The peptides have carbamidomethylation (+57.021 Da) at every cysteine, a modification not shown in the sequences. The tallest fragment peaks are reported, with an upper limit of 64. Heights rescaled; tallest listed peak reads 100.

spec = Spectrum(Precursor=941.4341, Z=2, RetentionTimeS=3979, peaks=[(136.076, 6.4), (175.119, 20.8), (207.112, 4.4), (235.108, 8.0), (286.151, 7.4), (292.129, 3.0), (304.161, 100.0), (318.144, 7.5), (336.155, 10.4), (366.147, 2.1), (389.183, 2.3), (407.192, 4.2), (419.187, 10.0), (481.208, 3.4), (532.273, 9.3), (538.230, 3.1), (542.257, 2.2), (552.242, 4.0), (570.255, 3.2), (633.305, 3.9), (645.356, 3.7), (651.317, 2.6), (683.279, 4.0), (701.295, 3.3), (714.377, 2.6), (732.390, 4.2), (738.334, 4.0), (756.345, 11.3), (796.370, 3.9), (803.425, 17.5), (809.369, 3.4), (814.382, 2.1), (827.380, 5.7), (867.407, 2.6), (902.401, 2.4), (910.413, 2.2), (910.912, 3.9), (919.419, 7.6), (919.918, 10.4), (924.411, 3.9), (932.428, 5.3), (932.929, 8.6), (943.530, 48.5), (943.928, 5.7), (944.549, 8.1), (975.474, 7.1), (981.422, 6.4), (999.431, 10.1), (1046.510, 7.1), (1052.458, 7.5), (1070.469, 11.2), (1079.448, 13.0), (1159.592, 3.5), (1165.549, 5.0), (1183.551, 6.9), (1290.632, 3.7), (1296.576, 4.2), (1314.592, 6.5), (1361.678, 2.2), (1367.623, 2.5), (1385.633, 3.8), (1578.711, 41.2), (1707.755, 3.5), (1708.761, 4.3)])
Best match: not identified
Measured neutral mass: 1880.854 Da

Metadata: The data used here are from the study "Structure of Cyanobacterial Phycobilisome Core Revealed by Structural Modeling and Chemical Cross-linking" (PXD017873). The sample was prepared from Synechocystis sp. PCC 6803 substr. GT-S. Experimental condition: treatment: BS3 chemical cross-linking. The peptides come from proteins digested with trypsin. Instrument: Q Exactive HF.